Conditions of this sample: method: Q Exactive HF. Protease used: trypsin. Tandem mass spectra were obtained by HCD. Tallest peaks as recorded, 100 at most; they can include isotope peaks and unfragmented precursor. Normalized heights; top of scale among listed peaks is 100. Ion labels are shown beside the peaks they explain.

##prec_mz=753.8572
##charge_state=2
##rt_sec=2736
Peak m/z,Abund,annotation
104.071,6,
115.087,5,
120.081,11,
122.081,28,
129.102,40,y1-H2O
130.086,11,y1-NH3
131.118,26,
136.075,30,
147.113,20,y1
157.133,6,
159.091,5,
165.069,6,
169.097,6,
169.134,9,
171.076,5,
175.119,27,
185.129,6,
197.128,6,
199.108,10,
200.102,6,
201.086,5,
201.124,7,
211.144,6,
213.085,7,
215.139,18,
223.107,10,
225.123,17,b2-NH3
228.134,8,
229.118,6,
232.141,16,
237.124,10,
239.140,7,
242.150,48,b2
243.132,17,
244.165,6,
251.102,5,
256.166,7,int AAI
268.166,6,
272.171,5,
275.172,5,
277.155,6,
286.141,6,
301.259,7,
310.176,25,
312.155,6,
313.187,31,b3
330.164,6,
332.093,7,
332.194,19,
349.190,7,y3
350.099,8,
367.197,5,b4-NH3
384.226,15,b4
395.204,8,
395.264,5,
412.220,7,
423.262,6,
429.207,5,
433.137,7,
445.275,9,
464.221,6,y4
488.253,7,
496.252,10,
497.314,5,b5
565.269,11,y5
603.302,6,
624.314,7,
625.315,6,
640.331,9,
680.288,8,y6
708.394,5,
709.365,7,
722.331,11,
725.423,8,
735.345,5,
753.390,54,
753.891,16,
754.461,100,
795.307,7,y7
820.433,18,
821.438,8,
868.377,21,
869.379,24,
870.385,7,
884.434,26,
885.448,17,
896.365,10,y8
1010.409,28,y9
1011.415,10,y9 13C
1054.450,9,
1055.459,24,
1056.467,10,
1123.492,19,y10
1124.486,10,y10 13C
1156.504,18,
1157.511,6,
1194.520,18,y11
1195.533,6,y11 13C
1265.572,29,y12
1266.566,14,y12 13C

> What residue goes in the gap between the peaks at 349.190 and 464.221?
The spacing of 115.031 matches aspartate (D), whose residue mass is 115.027.

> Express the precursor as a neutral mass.
Take the m/z, subtract 1.00728, multiply what remains by 2, and you get 1505.700 Da.

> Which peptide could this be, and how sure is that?
LQAAINTDDTDAMK
Confidence in the match: 99%

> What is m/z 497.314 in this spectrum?
That peak, m/z 497.314, is b5: the first 5 residues (LQAAI), charge 1+.

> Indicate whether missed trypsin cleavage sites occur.
None were missed.

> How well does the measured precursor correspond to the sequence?
Using the theoretical m/z of 753.8589, one obtains an error of -2.2 ppm.

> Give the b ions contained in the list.
b2, b3, b4 and b5.